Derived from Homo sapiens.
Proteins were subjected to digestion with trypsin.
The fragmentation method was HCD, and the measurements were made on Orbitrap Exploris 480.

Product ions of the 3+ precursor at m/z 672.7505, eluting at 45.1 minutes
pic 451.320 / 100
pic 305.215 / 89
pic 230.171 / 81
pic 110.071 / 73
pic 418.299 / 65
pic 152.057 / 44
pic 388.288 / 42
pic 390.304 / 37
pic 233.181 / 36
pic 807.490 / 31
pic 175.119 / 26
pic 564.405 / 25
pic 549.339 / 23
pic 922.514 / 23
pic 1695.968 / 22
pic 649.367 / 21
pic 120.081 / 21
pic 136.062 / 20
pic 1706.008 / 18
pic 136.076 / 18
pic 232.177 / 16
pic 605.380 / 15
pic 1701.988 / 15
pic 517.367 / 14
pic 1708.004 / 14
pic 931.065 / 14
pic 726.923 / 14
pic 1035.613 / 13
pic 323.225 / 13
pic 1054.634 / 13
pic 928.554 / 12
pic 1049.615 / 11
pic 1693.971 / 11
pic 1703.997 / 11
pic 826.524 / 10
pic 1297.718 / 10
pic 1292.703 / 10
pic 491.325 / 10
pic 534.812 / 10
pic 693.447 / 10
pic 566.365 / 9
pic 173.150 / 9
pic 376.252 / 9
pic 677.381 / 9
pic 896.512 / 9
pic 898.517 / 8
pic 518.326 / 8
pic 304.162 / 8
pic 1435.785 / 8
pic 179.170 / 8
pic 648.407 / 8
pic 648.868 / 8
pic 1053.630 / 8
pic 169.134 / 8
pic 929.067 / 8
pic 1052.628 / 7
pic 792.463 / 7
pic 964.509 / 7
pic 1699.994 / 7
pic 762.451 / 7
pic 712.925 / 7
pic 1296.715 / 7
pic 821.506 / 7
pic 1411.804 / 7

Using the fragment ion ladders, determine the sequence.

Since the precursor at m/z 672.7505 has charge 3+, its neutral mass is 2015.230 Da.

y series | from C-terminus | start H2O + H+ (19.018):
y1 451.320: +432.302 = K(+304.21)
y2 564.405: +113.085 = L/I
y3 693.447: +129.042 = E
y4 807.490: +114.043 = N
y5 922.514: +115.024 = D
Interval from the last y ion to the full peptide (MH+): 1093.72 = unidentified residues

The b ions, taken from the N-terminus, build up from a proton (1.007):
b1 418.299: +417.292 = L/I with the terminal +304.21
b2 549.339: +131.040 = M

b 549.339 plus y 922.514 differs from the neutral mass plus two protons by 545.39 = a gap consistent with K(+304.21) + L/I

That gives (tmtpro)-LM(545.39 Da)DNELK(tmtpro); these steps do not settle the rest. L is written for L/I.

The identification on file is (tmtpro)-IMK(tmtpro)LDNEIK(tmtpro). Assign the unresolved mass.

K(tmtpro)L weighs 545.386, for the gap of 545.39.
The whole peptide comes to 2015.227 Da, against 2015.230 measured.

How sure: 99%
Peak identities: 305.22 = tag ion; 390.30 = a1; 418.30 = b1; 451.32 = y1; 491.33 = b3^2+; 549.34 = b2; 564.41 = y2; 605.38 = b5^2+; 693.45 = y3; 726.92 = b7^2+; 792.46 = internal MK(tmtpro)LD; 807.49 = y4; 922.51 = y5